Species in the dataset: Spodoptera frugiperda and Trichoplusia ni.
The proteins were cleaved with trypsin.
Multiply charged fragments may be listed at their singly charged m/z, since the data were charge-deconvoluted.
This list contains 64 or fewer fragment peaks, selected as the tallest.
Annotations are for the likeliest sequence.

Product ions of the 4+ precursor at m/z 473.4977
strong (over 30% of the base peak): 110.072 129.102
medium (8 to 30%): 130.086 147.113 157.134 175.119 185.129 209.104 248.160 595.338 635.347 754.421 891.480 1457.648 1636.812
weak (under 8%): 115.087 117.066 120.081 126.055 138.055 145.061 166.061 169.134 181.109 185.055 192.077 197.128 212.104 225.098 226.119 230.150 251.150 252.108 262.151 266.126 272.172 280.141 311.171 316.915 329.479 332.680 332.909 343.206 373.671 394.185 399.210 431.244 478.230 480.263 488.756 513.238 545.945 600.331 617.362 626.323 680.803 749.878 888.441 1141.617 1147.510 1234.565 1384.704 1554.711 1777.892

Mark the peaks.
110.072 is imm H, 129.102 is y1-H2O, 130.086 is y1-NH3, 147.113 is y1, 157.134 is a2, 181.109 is internal-AH-CO, 185.129 is b2, 209.104 is internal-AH, 230.150 is y2-H2O, 248.160 is y2, 251.150 is internal-HI, 252.108 is internal-HN, 266.126 is internal-HQ, 280.141 is internal-AAH, 394.185 is internal-HQQ, 545.945 is y14³⁺, 600.331 is y5-NH3, 617.362 is y5, 635.347 is y11²⁺, 749.878 is y13²⁺, 754.421 is y6, 891.480 is y7, 1141.617 is y9, 1384.704 is y12, 1777.892 is y16

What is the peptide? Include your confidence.
LAAHNN(+0.98)GAHIHHQQLTK
Assignment confidence: good, 90%
Also possible: LAAHN(+0.98)NGAHIHHQQLTK - speculative, 10%
These differ only in where the modification sits.